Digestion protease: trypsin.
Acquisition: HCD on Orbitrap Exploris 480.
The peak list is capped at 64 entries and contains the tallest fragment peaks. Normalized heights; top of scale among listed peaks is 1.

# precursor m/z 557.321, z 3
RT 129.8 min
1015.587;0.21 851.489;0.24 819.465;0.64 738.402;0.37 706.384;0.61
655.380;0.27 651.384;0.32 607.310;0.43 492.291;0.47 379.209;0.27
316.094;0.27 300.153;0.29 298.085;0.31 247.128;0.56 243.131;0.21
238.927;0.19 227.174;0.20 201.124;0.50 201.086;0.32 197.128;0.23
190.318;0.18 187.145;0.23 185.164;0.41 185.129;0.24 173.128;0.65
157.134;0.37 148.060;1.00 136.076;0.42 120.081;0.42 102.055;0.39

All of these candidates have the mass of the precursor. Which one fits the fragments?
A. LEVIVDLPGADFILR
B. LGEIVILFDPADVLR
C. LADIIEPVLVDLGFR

C = LADIIEPVLVDLGFR.

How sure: 99%
Identified fragments:
379.209  y3
492.291  y4
607.310  y5
706.384  y6
819.465  y7
1015.587  y9
185.129  b2
300.153  b3
851.489  b8
157.134  a2
102.055  imm. E
120.081  imm. F